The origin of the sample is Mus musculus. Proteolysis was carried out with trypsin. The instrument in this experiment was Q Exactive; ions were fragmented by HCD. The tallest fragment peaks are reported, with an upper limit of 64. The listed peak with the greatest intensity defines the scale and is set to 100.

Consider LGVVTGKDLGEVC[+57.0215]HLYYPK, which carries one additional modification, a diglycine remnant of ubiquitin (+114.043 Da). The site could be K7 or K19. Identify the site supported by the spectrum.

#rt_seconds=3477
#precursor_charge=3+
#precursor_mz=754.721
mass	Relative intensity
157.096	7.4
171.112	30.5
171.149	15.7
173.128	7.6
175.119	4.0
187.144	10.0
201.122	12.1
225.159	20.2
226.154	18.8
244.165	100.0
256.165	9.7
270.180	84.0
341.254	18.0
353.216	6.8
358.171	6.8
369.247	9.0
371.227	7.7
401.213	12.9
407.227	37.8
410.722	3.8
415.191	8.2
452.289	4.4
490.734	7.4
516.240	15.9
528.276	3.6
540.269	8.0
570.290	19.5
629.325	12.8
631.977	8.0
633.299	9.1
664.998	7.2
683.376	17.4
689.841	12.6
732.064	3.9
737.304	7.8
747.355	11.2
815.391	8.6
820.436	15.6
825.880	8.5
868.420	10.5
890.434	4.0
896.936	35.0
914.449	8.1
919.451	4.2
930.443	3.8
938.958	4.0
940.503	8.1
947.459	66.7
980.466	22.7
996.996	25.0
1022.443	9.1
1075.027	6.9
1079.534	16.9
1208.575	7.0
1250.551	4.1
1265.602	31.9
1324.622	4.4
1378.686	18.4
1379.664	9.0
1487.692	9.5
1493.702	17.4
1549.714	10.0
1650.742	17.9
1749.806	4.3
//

Localization to K7 is in line with y2 at 244.165, y3 at 407.227 and y10 at 1265.602; localization to K19 is not. With the modification at K7, the peptide reads LGVVTGK[+114.0429]DLGEVC[+57.0215]HLYYPK.

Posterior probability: 99%
Annotation: 157.096 = internal GV | 171.112 = b2 | 173.128 = internal VT-CO | 201.122 = internal VT | 226.154 = y2-H2O | 244.165 = y2 | 256.165 = internal GVV | 270.180 = b3 | 341.254 = a4 | 358.171 = internal K[+114.0429]D | 369.247 = b4 | 401.213 = internal TGK[+114.0429] | 407.227 = y3 | 410.722 = y6++ | 415.191 = internal GK[+114.0429]D | 452.289 = b5-H2O | 490.734 = y7++ | 516.240 = internal TGK[+114.0429]D | 528.276 = internal GK[+114.0429]DL | 540.269 = y8++ | 570.290 = y4 | 633.299 = y10++ | 664.998 = y16+++ | 683.376 = y5 | 689.841 = y11++ | 747.355 = y12++ | 820.436 = y6 | 868.420 = y13++ | 896.936 = y14++ | 919.451 = b16-H2O++ | 938.958 = y15-NH3++ | 947.459 = y15++ | 980.466 = y7 | 996.996 = y16++ | 1075.027 = y18++ | 1079.534 = y8 | 1208.575 = y9 | 1265.602 = y10 | 1378.686 = y11 | 1493.702 = y12